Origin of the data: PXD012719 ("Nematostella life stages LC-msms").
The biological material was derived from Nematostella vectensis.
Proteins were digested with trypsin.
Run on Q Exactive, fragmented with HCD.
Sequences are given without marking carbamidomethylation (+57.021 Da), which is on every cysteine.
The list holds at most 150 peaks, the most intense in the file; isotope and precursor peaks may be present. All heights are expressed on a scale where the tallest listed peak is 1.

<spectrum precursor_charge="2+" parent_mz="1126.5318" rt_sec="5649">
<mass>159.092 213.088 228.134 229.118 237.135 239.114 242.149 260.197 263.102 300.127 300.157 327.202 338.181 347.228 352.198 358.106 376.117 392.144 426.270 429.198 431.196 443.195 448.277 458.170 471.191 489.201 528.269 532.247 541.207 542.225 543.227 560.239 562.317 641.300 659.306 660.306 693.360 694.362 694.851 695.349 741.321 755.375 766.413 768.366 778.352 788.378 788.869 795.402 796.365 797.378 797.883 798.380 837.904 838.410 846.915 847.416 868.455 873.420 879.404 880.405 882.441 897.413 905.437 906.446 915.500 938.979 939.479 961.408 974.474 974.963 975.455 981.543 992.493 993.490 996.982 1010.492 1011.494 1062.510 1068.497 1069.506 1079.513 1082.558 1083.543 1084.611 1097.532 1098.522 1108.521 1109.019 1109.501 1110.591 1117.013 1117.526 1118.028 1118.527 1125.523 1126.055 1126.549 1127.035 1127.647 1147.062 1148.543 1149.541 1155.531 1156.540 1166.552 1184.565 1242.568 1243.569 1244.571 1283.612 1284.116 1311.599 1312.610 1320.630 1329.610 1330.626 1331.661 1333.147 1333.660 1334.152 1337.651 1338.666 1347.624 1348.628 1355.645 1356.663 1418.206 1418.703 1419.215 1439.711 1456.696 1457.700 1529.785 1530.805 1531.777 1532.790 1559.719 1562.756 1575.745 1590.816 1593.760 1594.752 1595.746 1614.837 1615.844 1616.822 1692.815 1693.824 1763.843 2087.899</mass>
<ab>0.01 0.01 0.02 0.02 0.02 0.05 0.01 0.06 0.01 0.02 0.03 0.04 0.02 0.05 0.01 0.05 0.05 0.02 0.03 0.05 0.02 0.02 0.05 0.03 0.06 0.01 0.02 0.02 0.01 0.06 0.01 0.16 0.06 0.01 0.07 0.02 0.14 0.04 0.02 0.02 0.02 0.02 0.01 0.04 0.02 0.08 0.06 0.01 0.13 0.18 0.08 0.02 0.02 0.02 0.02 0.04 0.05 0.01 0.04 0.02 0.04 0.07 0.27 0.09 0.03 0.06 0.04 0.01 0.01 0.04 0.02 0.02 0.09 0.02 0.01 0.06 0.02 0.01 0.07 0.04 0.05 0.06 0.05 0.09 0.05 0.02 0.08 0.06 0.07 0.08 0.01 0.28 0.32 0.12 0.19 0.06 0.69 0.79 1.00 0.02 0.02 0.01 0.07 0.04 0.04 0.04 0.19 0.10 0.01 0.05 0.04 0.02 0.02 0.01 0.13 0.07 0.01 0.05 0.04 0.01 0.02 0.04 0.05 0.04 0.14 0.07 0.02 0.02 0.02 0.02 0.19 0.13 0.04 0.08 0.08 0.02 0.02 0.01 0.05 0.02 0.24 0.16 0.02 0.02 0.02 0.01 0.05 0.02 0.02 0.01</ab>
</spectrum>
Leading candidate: EMDLAVHTLSSYPDMNTSIK
Probability correct: 99%
Lower-ranked matches: n/a
Molecular formula: C96H154N24O34S2
Precursor mass error: -0.5 ppm
Explained intensity: 53%
Backbone bonds with an ion: 15 of 19
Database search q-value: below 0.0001
Protein match: Uncharacterized protein (NEMVEDRAFT_v1g229200, A7S1T2)
Protein positions: 131-150
Observed mass: 2251.049 Da
Peak assignments: internal PD at 213.088, internal DL at 229.118, internal VH at 237.135, internal HT at 239.114, y2 at 260.197, internal DLA at 300.157, internal VHT at 338.181, y3 at 347.228, internal HTL at 352.198, b3-18 at 358.106, b3 at 376.117, internal MDLA at 431.196, y4 at 448.277, internal PDMN at 458.170, b4-18 at 471.191, b4 at 489.201, a5 at 532.247, b5-18 at 542.225, b5-18 isotope at 543.227, b5 at 560.239, y5 at 562.317, b6-18 at 641.300, b6 at 659.306, b6 isotope at 660.306, y6 at 693.360, y6 isotope at 694.362, a7 at 768.366, b7-18 at 778.352, y14-18^2 at 788.378, y14-17^2 at 788.869, b7 at 796.365, y14^2 at 797.378, y14^2 isotope at 797.883, y14^2 2nd isotope at 798.380, y15-18^2 at 837.904, y15-18^2 isotope at 838.410, y15^2 at 846.915, y15^2 isotope at 847.416, y16-18^2 at 873.420, b8-18 at 879.404, b8-18 isotope at 880.405, y16^2 at 882.441, b8 at 897.413, y8 at 905.437, y8 isotope at 906.446, y17^2 at 938.979, y17^2 isotope at 939.479, b9-18 at 992.493, b9-18 isotope at 993.490, b9 at 1010.492, b9 isotope at 1011.494, y9 at 1068.497, y9 isotope at 1069.506, b10-18 at 1079.513, b10 at 1097.532, prec-18^2 at 1117.526, prec-18^2 isotope at 1118.028, prec-18^2 2nd isotope at 1118.527, y10 at 1155.531, y10 isotope at 1156.540, b11-18 at 1166.552, b11 at 1184.565, y11 at 1242.568, y11 isotope at 1243.569, y11 2nd isotope at 1244.571, b12-18 at 1329.610, y12-18 at 1337.651, b12 at 1347.624, b12 isotope at 1348.628, y12 at 1355.645, y13 at 1456.696, y13 isotope at 1457.700, b14 at 1559.719, y14-18 at 1575.745, y14 at 1593.760, y14 isotope at 1594.752, y14 2nd isotope at 1595.746, y15 at 1692.815, y15 isotope at 1693.824, y16 at 1763.843